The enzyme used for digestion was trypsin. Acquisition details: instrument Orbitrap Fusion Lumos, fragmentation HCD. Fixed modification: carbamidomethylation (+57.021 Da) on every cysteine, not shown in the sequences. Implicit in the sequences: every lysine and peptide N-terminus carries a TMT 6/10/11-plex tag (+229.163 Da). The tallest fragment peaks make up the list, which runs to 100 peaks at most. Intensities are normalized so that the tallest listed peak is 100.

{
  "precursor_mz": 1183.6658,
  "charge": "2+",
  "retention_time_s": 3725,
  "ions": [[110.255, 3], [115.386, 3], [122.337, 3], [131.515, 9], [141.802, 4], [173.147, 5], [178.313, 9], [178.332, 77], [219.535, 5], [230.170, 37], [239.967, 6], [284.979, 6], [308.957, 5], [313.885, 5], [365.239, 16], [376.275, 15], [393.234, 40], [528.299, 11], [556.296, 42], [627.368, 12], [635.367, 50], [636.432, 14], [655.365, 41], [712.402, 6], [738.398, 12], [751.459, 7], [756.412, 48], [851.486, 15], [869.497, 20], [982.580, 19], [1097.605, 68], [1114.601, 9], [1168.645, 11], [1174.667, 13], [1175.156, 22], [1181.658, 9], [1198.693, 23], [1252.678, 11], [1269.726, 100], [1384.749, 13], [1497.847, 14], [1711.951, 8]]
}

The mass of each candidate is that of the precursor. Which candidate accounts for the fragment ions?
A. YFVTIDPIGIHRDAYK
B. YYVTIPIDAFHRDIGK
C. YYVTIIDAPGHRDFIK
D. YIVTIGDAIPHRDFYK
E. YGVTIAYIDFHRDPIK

Which one? C, YYVTIIDAPGHRDFIK. Matching b and y ions: 2 for A, 8 for B, 16 for C, 2 for D and 2 for E.

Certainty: 0.99
Fragment ions: 376.28 -> y1; 636.43 -> y3; 751.46 -> y4; 1198.69 -> y8; 1269.73 -> y9; 635.37 -> y9^2; 1384.75 -> y10; 1497.85 -> y11; 393.23 -> b1; 556.30 -> b2; 655.37 -> b3; 756.41 -> b4; 869.50 -> b5; 982.58 -> b6; 1097.61 -> b7; 1168.65 -> b8; 1181.66 -> y8-17; 738.40 -> b4-18; 851.49 -> b5-18; 365.24 -> a1; 528.30 -> a2; 627.37 -> a3; 1174.67 -> prec-18^2; 1175.16 -> prec-17^2; 230.17 -> tag ion